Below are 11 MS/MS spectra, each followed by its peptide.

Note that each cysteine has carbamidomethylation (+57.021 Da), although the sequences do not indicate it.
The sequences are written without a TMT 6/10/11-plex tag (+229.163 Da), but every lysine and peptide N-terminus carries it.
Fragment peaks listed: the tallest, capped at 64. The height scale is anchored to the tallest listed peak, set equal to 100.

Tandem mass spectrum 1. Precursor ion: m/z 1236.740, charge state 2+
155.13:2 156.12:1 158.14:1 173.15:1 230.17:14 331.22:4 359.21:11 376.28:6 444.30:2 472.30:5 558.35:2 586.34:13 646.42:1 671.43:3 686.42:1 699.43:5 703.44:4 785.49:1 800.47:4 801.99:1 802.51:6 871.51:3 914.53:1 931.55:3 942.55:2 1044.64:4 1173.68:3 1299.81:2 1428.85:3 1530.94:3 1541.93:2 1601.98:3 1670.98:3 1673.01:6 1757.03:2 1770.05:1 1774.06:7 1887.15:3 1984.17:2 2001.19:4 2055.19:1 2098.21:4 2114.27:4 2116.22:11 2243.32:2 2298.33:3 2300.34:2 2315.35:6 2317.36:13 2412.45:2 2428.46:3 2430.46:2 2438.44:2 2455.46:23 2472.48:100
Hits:
* ELNITAAKEIEVGGGRK (99%)
Source protein: Small ribosomal subunit protein eS7 (RPS7, P62081)
Stretches of unproven order: G14-R16
Fragment ions:
155.13 2 unknown
156.12 1 unknown
158.14 1 unknown
173.15 1 unknown
230.17 14 whole tag
331.22 4 a1
359.21 11 b1
376.28 6 y1
444.30 2 a2
472.30 5 b2
558.35 2 a3
586.34 13 b3
646.42 1 y4
671.43 3 a4
686.42 1 y5-NH3
699.43 5 b4
703.44 4 y5
785.49 1 y6-NH3
800.47 4 b5
801.99 1 unknown
802.51 6 y6
871.51 3 b6
914.53 1 y7-NH3
931.55 3 y7
942.55 2 b7
1044.64 4 y8
1173.68 3 y9
1299.81 2 b8
1428.85 3 b9
1530.94 3 y10
1541.93 2 b10
1601.98 3 y11
1670.98 3 b11
1673.01 6 y12
1757.03 2 y13-NH3
1770.05 1 b12
1774.06 7 y13
1887.15 3 y14
1984.17 2 y15-NH3
2001.19 4 y15
2055.19 1 unknown
2098.21 4 unknown
2114.27 4 y16
2116.22 11 unknown
2243.32 2 unknown
2298.33 3 unknown
2300.34 2 unknown
2315.35 6 unknown
2317.36 13 unknown
2412.45 2 unknown
2428.46 3 unknown
2430.46 2 unknown
2438.44 2 unknown
2455.46 23 unknown
2472.48 100 prec

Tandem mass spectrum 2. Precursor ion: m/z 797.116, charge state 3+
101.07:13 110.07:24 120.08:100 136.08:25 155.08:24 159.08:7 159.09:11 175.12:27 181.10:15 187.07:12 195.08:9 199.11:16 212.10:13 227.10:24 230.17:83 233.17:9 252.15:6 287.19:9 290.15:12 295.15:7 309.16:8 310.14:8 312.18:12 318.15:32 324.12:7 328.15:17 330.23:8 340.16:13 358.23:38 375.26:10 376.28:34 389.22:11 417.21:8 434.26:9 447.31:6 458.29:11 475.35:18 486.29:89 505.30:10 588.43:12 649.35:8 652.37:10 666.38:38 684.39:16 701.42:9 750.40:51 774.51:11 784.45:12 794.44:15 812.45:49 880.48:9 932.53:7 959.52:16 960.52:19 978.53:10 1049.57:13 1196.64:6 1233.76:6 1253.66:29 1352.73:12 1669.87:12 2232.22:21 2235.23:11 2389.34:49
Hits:
* GFAFVEFETKEQAAK (99%)
Source protein: La-related protein 7 (LARP7, Q4G0J3)
Stretches of unproven order: V5-E6, F7-E8, T9-A13
Fragment ions:
101.07 13 imm. Q
110.07 24 unknown
120.08 100 imm. F
136.08 25 unknown
155.08 24 unknown
159.08 7 unknown
159.09 11 unknown
175.12 27 unknown
181.10 15 unknown
187.07 12 unknown
195.08 9 unknown
199.11 16 unknown
212.10 13 unknown
227.10 24 unknown
230.17 83 whole tag
233.17 9 unknown
252.15 6 unknown
287.19 9 b1
290.15 12 unknown
295.15 7 unknown
309.16 8 unknown
310.14 8 unknown
312.18 12 unknown
318.15 32 unknown
324.12 7 unknown
328.15 17 unknown
330.23 8 unknown
340.16 13 unknown
358.23 38 unknown
375.26 10 unknown
376.28 34 y1
389.22 11 unknown
417.21 8 unknown
434.26 9 b2
447.31 6 y2
458.29 11 unknown
475.35 18 unknown
486.29 89 unknown
505.30 10 b3
588.43 12 unknown
649.35 8 unknown
652.37 10 b4
666.38 38 unknown
684.39 16 unknown
701.42 9 unknown
750.40 51 unknown
774.51 11 unknown
784.45 12 unknown
794.44 15 unknown
812.45 49 unknown
880.48 9 b6
932.53 7 unknown
959.52 16 unknown
960.52 19 unknown
978.53 10 unknown
1049.57 13 unknown
1196.64 6 unknown
1233.76 6 y7
1253.66 29 unknown
1352.73 12 unknown
1669.87 12 unknown
2232.22 21 unknown
2235.23 11 unknown
2389.34 49 prec

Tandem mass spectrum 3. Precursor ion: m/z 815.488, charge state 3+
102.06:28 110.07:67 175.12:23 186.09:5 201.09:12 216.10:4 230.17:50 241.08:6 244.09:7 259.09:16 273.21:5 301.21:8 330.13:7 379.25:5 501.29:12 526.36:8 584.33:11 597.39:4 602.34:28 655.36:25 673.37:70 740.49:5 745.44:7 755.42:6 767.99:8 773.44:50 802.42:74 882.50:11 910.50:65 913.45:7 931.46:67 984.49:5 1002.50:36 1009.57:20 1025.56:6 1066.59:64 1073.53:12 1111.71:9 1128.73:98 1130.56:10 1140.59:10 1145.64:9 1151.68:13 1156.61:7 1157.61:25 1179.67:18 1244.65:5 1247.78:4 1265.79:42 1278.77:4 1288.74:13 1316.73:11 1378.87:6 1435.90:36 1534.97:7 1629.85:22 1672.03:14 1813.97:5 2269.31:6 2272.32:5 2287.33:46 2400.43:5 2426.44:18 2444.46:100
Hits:
* ANGTTVHVGIHPSKVVITR (90%)
Stretches of unproven order: N2-V6, P12-T18
Fragment ions:
102.06 28 unknown
110.07 67 imm. H
175.12 23 y1
186.09 5 unknown
201.09 12 unknown
216.10 4 unknown
230.17 50 whole tag
241.08 6 unknown
244.09 7 unknown
259.09 16 unknown
273.21 5 a1
301.21 8 b1
330.13 7 unknown
379.25 5 unknown
501.29 12 unknown
526.36 8 unknown
584.33 11 unknown
597.39 4 unknown
602.34 28 unknown
655.36 25 unknown
673.37 70 unknown
740.49 5 PSKVV internal
745.44 7 a6
755.42 6 b6-H2O
767.99 8 y12(2+)
773.44 50 b6
802.42 74 unknown
882.50 11 a7
910.50 65 b7
913.45 7 unknown
931.46 67 unknown
984.49 5 unknown
1002.50 36 unknown
1009.57 20 b8
1025.56 6 unknown
1066.59 64 b9
1073.53 12 unknown
1111.71 9 y8-NH3
1128.73 98 y8
1130.56 10 unknown
1140.59 10 unknown
1145.64 9 unknown
1151.68 13 a10
1156.61 7 unknown
1157.61 25 unknown
1179.67 18 b10
1244.65 5 unknown
1247.78 4 y9-H2O
1265.79 42 y9
1278.77 4 unknown
1288.74 13 a11
1316.73 11 b11
1378.87 6 y10
1435.90 36 y11
1534.97 7 y12
1629.85 22 unknown
1672.03 14 y13
1813.97 5 unknown
2269.31 6 unknown
2272.32 5 unknown
2287.33 46 unknown
2400.43 5 unknown
2426.44 18 unknown
2444.46 100 prec

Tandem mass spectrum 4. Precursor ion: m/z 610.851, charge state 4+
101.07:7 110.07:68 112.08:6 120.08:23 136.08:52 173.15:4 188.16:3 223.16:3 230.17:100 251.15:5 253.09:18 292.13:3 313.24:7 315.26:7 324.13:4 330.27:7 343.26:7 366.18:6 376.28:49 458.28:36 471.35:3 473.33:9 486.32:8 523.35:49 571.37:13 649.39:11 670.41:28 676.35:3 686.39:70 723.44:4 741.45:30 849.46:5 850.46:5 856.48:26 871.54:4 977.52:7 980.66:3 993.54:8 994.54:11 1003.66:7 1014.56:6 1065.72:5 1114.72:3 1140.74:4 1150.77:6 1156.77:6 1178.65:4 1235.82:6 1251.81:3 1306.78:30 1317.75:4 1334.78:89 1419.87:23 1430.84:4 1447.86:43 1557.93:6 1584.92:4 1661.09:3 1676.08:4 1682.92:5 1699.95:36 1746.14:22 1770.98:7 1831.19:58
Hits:
* IDIDYQKLHDAFFK (99%)
Source protein: Splicing factor 3B subunit 2 (SF3B2, Q13435)
Stretches of unproven order: none
Fragment ions:
101.07 7 imm. Q
110.07 68 imm. H
112.08 6 unknown
120.08 23 imm. F
136.08 52 imm. Y
173.15 4 unknown
188.16 3 unknown
223.16 3 LH-CO internal
230.17 100 whole tag
251.15 5 LH internal
253.09 18 HD internal
292.13 3 YQ internal
313.24 7 unknown
315.26 7 a1
324.13 4 HDA internal
330.27 7 unknown
343.26 7 b1
366.18 6 LHD internal
376.28 49 y1
458.28 36 b2
471.35 3 KL internal
473.33 9 unknown
486.32 8 QK internal
523.35 49 y2
571.37 13 b3
649.39 11 YQK internal
670.41 28 y3
676.35 3 unknown
686.39 70 b4
723.44 4 y8-H2O(2+)
741.45 30 y4
849.46 5 b5
850.46 5 b5 M+1
856.48 26 y5
871.54 4 unknown
977.52 7 b6
980.66 3 unknown
993.54 8 y6
994.54 11 unknown
1003.66 7 unknown
1014.56 6 unknown
1065.72 5 unknown
1114.72 3 unknown
1140.74 4 unknown
1150.77 6 unknown
1156.77 6 unknown
1178.65 4 unknown
1235.82 6 unknown
1251.81 3 unknown
1306.78 30 a7
1317.75 4 b7-NH3
1334.78 89 b7
1419.87 23 a8
1430.84 4 b8-NH3
1447.86 43 b8
1557.93 6 unknown
1584.92 4 b9
1661.09 3 unknown
1676.08 4 unknown
1682.92 5 b10-NH3
1699.95 36 b10
1746.14 22 unknown
1770.98 7 b11
1831.19 58 unknown

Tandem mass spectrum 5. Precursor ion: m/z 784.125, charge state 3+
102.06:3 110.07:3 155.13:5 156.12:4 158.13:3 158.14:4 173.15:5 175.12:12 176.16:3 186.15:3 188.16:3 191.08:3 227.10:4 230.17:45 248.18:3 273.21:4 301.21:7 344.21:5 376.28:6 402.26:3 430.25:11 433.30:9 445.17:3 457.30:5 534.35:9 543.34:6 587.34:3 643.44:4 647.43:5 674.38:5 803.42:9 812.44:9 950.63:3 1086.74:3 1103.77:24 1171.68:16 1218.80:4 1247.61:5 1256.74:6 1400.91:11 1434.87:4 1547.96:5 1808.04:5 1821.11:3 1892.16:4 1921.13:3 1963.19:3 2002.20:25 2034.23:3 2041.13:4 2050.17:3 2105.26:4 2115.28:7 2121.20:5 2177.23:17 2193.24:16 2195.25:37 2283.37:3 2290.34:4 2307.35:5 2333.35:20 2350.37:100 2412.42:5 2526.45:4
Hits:
* AELMEISEDKTKIR (99%)
Source protein: Lupus La protein (SSB, P05455)
Stretches of unproven order: S7-E8, K10-I13
Fragment ions:
102.06 3 imm. E
110.07 3 unknown
155.13 5 unknown
156.12 4 unknown
158.13 3 unknown
158.14 4 unknown
173.15 5 unknown
175.12 12 y1
176.16 3 unknown
186.15 3 unknown
188.16 3 unknown
191.08 3 unknown
227.10 4 unknown
230.17 45 whole tag
248.18 3 unknown
273.21 4 a1
301.21 7 b1
344.21 5 unknown
376.28 6 unknown
402.26 3 a2
430.25 11 b2
433.30 9 unknown
445.17 3 unknown
457.30 5 unknown
534.35 9 unknown
543.34 6 b3
587.34 3 unknown
643.44 4 unknown
647.43 5 unknown
674.38 5 b4
803.42 9 b5
812.44 9 unknown
950.63 3 unknown
1086.74 3 y5-NH3
1103.77 24 y5
1171.68 16 unknown
1218.80 4 y6
1247.61 5 b9
1256.74 6 unknown
1400.91 11 unknown
1434.87 4 y8
1547.96 5 y9
1808.04 5 y11
1821.11 3 unknown
1892.16 4 unknown
1921.13 3 y12
1963.19 3 unknown
2002.20 25 unknown
2034.23 3 unknown
2041.13 4 unknown
2050.17 3 y13
2105.26 4 unknown
2115.28 7 unknown
2121.20 5 unknown
2177.23 17 unknown
2193.24 16 unknown
2195.25 37 unknown
2283.37 3 unknown
2290.34 4 unknown
2307.35 5 unknown
2333.35 20 unknown
2350.37 100 prec
2412.42 5 unknown
2526.45 4 unknown

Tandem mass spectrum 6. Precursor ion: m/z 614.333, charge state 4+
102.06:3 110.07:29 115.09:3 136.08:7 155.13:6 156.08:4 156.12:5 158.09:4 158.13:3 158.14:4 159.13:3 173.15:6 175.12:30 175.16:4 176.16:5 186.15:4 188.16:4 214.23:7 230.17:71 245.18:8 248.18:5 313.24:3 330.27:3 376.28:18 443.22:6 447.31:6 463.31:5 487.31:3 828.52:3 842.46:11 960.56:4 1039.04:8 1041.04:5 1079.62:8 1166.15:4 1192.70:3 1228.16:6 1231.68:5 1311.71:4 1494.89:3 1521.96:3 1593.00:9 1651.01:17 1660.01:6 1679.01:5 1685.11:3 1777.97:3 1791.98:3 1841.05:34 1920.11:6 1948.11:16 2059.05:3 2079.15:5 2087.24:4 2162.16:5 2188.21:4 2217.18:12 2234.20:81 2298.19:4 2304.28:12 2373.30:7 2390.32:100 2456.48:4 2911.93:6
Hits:
* YEKAEIKEM[Oxidation]GEMHR (90%)
Source protein: Epithelial cell adhesion molecule (EPCAM, P16422)
Stretches of unproven order: Y1-E5, K7-E8, M9-E11, M12-H13
Fragment ions:
102.06 3 imm. E
110.07 29 imm. H
115.09 3 unknown
136.08 7 imm. Y
155.13 6 unknown
156.08 4 unknown
156.12 5 unknown
158.09 4 y1-NH3
158.13 3 unknown
158.14 4 unknown
159.13 3 unknown
173.15 6 unknown
175.12 30 y1
175.16 4 unknown
176.16 5 unknown
186.15 4 unknown
188.16 4 unknown
214.23 7 unknown
230.17 71 whole tag
245.18 8 unknown
248.18 5 unknown
313.24 3 unknown
330.27 3 unknown
376.28 18 unknown
443.22 6 y3
447.31 6 unknown
463.31 5 unknown
487.31 3 unknown
828.52 3 unknown
842.46 11 unknown
960.56 4 unknown
1039.04 8 unknown
1041.04 5 unknown
1079.62 8 b5
1166.15 4 unknown
1192.70 3 b6
1228.16 6 unknown
1231.68 5 unknown
1311.71 4 y9-CH4SO
1494.89 3 unknown
1521.96 3 unknown
1593.00 9 unknown
1651.01 17 a8
1660.01 6 unknown
1679.01 5 b8
1685.11 3 unknown
1777.97 3 unknown
1791.98 3 unknown
1841.05 34 unknown
1920.11 6 unknown
1948.11 16 b11-CH4SO
2059.05 3 unknown
2079.15 5 b12-CH4SO
2087.24 4 unknown
2162.16 5 unknown
2188.21 4 unknown
2217.18 12 unknown
2234.20 81 unknown
2298.19 4 unknown
2304.28 12 unknown
2373.30 7 unknown
2390.32 100 unknown
2456.48 4 unknown
2911.93 6 unknown

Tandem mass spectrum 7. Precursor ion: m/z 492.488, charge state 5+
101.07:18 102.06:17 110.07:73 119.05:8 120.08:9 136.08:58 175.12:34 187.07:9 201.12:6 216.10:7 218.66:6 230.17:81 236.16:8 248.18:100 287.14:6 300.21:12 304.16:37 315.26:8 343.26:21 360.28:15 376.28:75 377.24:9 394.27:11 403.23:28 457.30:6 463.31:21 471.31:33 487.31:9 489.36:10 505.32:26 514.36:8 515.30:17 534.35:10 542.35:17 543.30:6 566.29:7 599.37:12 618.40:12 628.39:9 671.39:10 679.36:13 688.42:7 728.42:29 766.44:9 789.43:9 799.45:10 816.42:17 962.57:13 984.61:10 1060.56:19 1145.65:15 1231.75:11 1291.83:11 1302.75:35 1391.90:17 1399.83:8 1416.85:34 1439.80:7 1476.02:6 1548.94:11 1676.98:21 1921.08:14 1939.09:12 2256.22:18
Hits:
* IQAGEVSQPSKEQLEK (99%)
Source protein: Partner of Y14 and mago (PYM1, Q9BRP8)
Stretches of unproven order: V6-Q8, P9-Q13
Fragment ions:
101.07 18 imm. Q
102.06 17 imm. E
110.07 73 unknown
119.05 8 unknown
120.08 9 unknown
136.08 58 unknown
175.12 34 unknown
187.07 9 unknown
201.12 6 unknown
216.10 7 unknown
218.66 6 unknown
230.17 81 whole tag
236.16 8 unknown
248.18 100 unknown
287.14 6 unknown
300.21 12 unknown
304.16 37 unknown
315.26 8 a1
343.26 21 b1
360.28 15 unknown
376.28 75 y1
377.24 9 unknown
394.27 11 unknown
403.23 28 unknown
457.30 6 unknown
463.31 21 unknown
471.31 33 b2
487.31 9 y2-H2O
489.36 10 unknown
505.32 26 y2
514.36 8 a3
515.30 17 unknown
534.35 10 unknown
542.35 17 b3
543.30 6 unknown
566.29 7 unknown
599.37 12 b4
618.40 12 y3
628.39 9 unknown
671.39 10 PSKE internal
679.36 13 unknown
688.42 7 unknown
728.42 29 b5
766.44 9 unknown
789.43 9 unknown
799.45 10 PSKEQ internal
816.42 17 unknown
962.57 13 unknown
984.61 10 unknown
1060.56 19 unknown
1145.65 15 unknown
1231.75 11 unknown
1291.83 11 unknown
1302.75 35 unknown
1391.90 17 unknown
1399.83 8 y8-NH3
1416.85 34 y8
1439.80 7 unknown
1476.02 6 unknown
1548.94 11 unknown
1676.98 21 unknown
1921.08 14 unknown
1939.09 12 unknown
2256.22 18 unknown

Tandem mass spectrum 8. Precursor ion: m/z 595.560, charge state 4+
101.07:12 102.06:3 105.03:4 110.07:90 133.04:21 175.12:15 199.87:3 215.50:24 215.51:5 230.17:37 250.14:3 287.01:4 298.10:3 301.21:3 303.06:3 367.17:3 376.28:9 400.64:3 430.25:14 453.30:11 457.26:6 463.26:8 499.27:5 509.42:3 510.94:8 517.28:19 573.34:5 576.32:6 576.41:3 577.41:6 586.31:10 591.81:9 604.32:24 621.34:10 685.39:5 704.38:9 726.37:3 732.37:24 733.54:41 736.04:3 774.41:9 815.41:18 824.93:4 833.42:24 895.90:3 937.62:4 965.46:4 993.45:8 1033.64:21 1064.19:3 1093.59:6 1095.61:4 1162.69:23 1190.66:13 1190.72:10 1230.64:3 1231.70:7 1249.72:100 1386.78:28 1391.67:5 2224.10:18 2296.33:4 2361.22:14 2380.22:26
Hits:
* AESSQTCHSEQGDKK (99%)
Source protein: ATP-dependent DNA helicase Q1 (RECQL, P46063)
Stretches of unproven order: G12-D13
Fragment ions:
101.07 12 imm. Q
102.06 3 imm. E
105.03 4 unknown
110.07 90 imm. H
133.04 21 imm. C(cam)
175.12 15 unknown
199.87 3 unknown
215.50 24 unknown
215.51 5 unknown
230.17 37 whole tag
250.14 3 unknown
287.01 4 unknown
298.10 3 CH internal
301.21 3 b1
303.06 3 unknown
367.17 3 unknown
376.28 9 y1
400.64 3 unknown
430.25 14 b2
453.30 11 y4(2+)
457.26 6 unknown
463.26 8 unknown
499.27 5 b3-H2O
509.42 3 unknown
510.94 8 unknown
517.28 19 b3
573.34 5 unknown
576.32 6 a4
576.41 3 unknown
577.41 6 unknown
586.31 10 b4-H2O
591.81 9 unknown
604.32 24 b4
621.34 10 unknown
685.39 5 unknown
704.38 9 a5
726.37 3 unknown
732.37 24 b5
733.54 41 y2
736.04 3 unknown
774.41 9 unknown
815.41 18 b6-H2O
824.93 4 unknown
833.42 24 b6
895.90 3 unknown
937.62 4 unknown
965.46 4 a7
993.45 8 b7
1033.64 21 y5
1064.19 3 unknown
1093.59 6 unknown
1095.61 4 unknown
1162.69 23 y6
1190.66 13 unknown
1190.72 10 unknown
1230.64 3 unknown
1231.70 7 y7-H2O
1249.72 100 y7
1386.78 28 y8
1391.67 5 unknown
2224.10 18 unknown
2296.33 4 unknown
2361.22 14 unknown
2380.22 26 unknown

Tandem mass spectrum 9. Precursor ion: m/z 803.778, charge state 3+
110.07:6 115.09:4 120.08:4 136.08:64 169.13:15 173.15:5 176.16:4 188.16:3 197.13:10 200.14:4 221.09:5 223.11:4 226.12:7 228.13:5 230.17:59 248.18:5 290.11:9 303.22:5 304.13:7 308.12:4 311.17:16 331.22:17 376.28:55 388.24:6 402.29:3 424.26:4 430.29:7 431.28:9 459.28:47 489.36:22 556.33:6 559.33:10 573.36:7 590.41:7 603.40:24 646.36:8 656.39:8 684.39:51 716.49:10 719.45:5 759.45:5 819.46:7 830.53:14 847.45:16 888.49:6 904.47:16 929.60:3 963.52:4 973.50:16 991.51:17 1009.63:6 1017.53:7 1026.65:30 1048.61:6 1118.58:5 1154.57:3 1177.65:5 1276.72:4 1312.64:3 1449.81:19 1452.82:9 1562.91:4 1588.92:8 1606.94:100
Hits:
* TGAPQYGSYGTAPVNLNIK (99%)
Source protein: Pre-mRNA 3'-end-processing factor FIP1 (FIP1L1, Q6UN15)
Stretches of unproven order: G10-T11
Fragment ions:
110.07 6 unknown
115.09 4 unknown
120.08 4 unknown
136.08 64 imm. Y
169.13 15 PV-CO internal
173.15 5 unknown
176.16 4 unknown
188.16 3 unknown
197.13 10 PV internal
200.14 4 NL-CO internal
221.09 5 YG internal
223.11 4 unknown
226.12 7 PQ internal
228.13 5 NL internal
230.17 59 whole tag
248.18 5 unknown
290.11 9 YGS-H2O internal
303.22 5 a1
304.13 7 unknown
308.12 4 YGS internal
311.17 16 PVN internal
331.22 17 b1
376.28 55 y1
388.24 6 b2
402.29 3 unknown
424.26 4 PVNL internal
430.29 7 unknown
431.28 9 a3
459.28 47 b3
489.36 22 y2
556.33 6 b4
559.33 10 unknown
573.36 7 unknown
590.41 7 unknown
603.40 24 y3
646.36 8 unknown
656.39 8 a5
684.39 51 b5
716.49 10 y4
719.45 5 unknown
759.45 5 unknown
819.46 7 a6
830.53 14 y5
847.45 16 b6
888.49 6 unknown
904.47 16 b7
929.60 3 y6
963.52 4 a8
973.50 16 b8-H2O
991.51 17 b8
1009.63 6 y7-NH3
1017.53 7 unknown
1026.65 30 y7
1048.61 6 unknown
1118.58 5 unknown
1154.57 3 b9
1177.65 5 unknown
1276.72 4 unknown
1312.64 3 b11
1449.81 19 unknown
1452.82 9 unknown
1562.91 4 unknown
1588.92 8 unknown
1606.94 100 unknown

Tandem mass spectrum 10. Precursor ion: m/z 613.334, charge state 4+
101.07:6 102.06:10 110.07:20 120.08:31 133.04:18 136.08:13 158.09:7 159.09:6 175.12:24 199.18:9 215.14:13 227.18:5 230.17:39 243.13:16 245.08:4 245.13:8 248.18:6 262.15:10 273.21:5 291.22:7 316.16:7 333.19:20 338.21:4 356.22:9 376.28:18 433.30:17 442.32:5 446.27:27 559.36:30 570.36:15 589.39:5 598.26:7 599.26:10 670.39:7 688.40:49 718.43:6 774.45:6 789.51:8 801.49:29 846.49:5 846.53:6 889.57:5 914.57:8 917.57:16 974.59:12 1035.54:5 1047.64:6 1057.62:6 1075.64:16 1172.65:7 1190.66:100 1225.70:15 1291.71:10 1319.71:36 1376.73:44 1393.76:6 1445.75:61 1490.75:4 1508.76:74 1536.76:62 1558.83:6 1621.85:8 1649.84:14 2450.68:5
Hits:
* AMKGAGTDEGCLIEILASR (99%)
Source protein: Annexin A4 (ANXA4, P09525)
Stretches of unproven order: A1-K3
Fragment ions:
101.07 6 unknown
102.06 10 imm. E
110.07 20 unknown
120.08 31 unknown
133.04 18 imm. C(cam)
136.08 13 unknown
158.09 7 y1-NH3
159.09 6 unknown
175.12 24 y1
199.18 9 LI-CO internal
215.14 13 IE-CO internal
227.18 5 LI internal
230.17 39 whole tag
243.13 16 IE internal
245.08 4 DE internal
245.13 8 y2-NH3
248.18 6 unknown
262.15 10 y2
273.21 5 a1
291.22 7 unknown
316.16 7 y3-NH3
333.19 20 y3
338.21 4 LIE-H2O internal
356.22 9 LIE internal
376.28 18 unknown
433.30 17 unknown
442.32 5 unknown
446.27 27 y4
559.36 30 y5
570.36 15 unknown
589.39 5 unknown
598.26 7 unknown
599.26 10 unknown
670.39 7 y6-H2O
688.40 49 y6
718.43 6 unknown
774.45 6 unknown
789.51 8 b3
801.49 29 y7
846.49 5 unknown
846.53 6 b4
889.57 5 a5
914.57 8 y8
917.57 16 b5
974.59 12 b6
1035.54 5 unknown
1047.64 6 a7
1057.62 6 b7-H2O
1075.64 16 b7
1172.65 7 b8-H2O
1190.66 100 b8
1225.70 15 unknown
1291.71 10 a9
1319.71 36 b9
1376.73 44 b10
1393.76 6 unknown
1445.75 61 unknown
1490.75 4 unknown
1508.76 74 a11
1536.76 62 b11
1558.83 6 unknown
1621.85 8 a12
1649.84 14 b12
2450.68 5 unknown

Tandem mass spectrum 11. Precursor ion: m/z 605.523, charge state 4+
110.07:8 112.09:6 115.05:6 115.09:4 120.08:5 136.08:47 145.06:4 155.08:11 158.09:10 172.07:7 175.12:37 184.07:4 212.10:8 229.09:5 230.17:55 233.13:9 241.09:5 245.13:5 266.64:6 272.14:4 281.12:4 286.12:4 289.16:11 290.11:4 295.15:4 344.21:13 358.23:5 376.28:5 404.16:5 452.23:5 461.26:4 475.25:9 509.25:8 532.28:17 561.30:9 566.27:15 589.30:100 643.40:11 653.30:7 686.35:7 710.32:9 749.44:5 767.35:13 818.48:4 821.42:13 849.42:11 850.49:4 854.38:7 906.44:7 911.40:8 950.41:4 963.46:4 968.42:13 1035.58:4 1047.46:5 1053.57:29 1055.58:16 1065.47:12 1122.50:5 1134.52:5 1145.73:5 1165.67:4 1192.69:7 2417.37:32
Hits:
* NMGGPYGGGNYGPGGSGGSGGYGGR (99%)
Source protein: Heterogeneous nuclear ribonucleoproteins A2/B1 (HNRNPA2B1, P22626)
Stretches of unproven order: G9-N10
Fragment ions:
110.07 8 unknown
112.09 6 imm. R-NH3
115.05 6 GG internal
115.09 4 unknown
120.08 5 unknown
136.08 47 imm. Y
145.06 4 GS internal
155.08 11 GP internal
158.09 10 y1-NH3
172.07 7 GN internal
175.12 37 y1
184.07 4 unknown
212.10 8 GGP internal
229.09 5 GGN internal
230.17 55 whole tag
233.13 9 unknown
241.09 5 unknown
245.13 5 unknown
266.64 6 unknown
272.14 4 y3-NH3
281.12 4 unknown
286.12 4 GGGN internal
289.16 11 y3
290.11 4 unknown
295.15 4 unknown
344.21 13 b1
358.23 5 unknown
376.28 5 unknown
404.16 5 unknown
452.23 5 y4
461.26 4 unknown
475.25 9 b2
509.25 8 y5
532.28 17 b3
561.30 9 a4
566.27 15 y6
589.30 100 b4
643.40 11 unknown
653.30 7 y7
686.35 7 b5
710.32 9 y8
749.44 5 unknown
767.35 13 y9
818.48 4 unknown
821.42 13 a6
849.42 11 b6
850.49 4 unknown
854.38 7 y10
906.44 7 b7
911.40 8 y11
950.41 4 y12-H2O
963.46 4 b8
968.42 13 y12
1035.58 4 unknown
1047.46 5 y13-H2O
1053.57 29 unknown
1055.58 16 unknown
1065.47 12 y13
1122.50 5 y14
1134.52 5 b10
1145.73 5 unknown
1165.67 4 unknown
1192.69 7 unknown
2417.37 32 unknown

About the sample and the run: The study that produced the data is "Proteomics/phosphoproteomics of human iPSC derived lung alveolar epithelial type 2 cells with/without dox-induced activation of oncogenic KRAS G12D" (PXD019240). This sample is of Homo sapiens origin. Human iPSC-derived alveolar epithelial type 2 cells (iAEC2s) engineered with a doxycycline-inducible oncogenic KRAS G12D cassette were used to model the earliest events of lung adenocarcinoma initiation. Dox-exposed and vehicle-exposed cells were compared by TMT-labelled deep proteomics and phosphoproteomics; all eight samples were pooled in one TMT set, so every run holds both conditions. The protease here was trypsin. What were the spectra measured on? Q Exactive HF-X. The peak lists were processed by MaxQuant, which moves fragments of known charge to their 1+ m/z.